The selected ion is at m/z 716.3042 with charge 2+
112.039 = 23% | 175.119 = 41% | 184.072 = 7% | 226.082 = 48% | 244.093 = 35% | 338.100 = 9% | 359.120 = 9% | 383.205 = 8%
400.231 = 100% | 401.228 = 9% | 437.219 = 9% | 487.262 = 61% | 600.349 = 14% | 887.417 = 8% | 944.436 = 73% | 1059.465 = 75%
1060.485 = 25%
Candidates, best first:
1) (ac)-SNEDGGDDLSPQR, very high, 99%
Formula: C55H86N18O27; Monoisotopic mass: 1430.5910 Da; Error: +2.0 ppm; Explained intensity: 85%; Bond coverage: 8 of 12; From protein: inorganic diphosphatase (LOC101249338, A0A3Q7JAR0); Residues: 2-14; Observed mass: 1430.594 Da; Residues the ladder does not order: S1-N2, G6-D8, P11-Q12
Assignments:
| m/z | ion |
|---|---|
| 400.231 | y3 |
| 1059.465 | y10 |
| 944.436 | y9 |
| 487.262 | y4 |
| 226.082 | b2-H2O |
| 175.119 | y1 |
| 244.093 | b2 |
| 600.349 | y5 |
| 359.120 | int(NED) |
| 383.205 | y3-NH3 |
| 887.417 | y8 |

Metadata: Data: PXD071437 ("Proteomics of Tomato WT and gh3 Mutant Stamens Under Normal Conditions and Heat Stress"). The sample was prepared from Solanum lycopersicum. The sample: strain: Micro-Tom; material: stamens from 10 mm floral buds. Digest: trypsin. Recorded on Q Exactive.